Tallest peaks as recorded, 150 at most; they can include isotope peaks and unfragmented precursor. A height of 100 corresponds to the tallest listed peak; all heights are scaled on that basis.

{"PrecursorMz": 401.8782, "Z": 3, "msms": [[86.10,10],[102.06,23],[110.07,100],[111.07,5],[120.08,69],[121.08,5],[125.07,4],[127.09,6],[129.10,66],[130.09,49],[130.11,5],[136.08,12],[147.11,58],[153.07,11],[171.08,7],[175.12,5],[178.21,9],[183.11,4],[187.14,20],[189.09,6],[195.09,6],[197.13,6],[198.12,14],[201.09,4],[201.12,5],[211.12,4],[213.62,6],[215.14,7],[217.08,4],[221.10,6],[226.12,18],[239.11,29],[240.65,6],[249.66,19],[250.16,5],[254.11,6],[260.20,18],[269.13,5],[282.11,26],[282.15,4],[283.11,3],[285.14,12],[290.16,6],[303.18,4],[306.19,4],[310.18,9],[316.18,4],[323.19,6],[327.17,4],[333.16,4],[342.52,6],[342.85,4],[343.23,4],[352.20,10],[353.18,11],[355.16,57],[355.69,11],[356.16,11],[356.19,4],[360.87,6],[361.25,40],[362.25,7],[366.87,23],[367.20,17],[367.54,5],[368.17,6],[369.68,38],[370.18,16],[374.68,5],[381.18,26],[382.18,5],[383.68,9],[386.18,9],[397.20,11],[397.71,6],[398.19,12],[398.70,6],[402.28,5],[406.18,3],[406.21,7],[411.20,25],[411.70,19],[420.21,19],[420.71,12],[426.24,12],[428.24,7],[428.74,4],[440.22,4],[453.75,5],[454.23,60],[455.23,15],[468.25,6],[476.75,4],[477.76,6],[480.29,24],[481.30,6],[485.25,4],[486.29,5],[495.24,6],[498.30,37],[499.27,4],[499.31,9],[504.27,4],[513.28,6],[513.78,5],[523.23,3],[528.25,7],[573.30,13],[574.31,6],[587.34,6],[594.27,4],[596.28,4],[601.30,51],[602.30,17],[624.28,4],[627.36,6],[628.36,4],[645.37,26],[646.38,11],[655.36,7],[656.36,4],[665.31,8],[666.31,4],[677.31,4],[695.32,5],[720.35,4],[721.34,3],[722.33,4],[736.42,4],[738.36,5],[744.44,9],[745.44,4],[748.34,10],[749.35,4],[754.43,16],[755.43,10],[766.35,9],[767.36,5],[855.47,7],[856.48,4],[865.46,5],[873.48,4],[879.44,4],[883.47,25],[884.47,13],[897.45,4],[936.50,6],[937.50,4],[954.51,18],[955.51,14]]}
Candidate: no confident match
Observed mass: 1202.613 Da

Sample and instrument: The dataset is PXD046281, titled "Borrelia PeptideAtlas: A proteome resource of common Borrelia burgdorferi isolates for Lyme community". Sample organism: Borreliella burgdorferi. Recorded for this sample: run type: fraction series; strain: B31-5A4; extract: total proteome, high pH reversed-phase fractionation; fraction: fraction 6.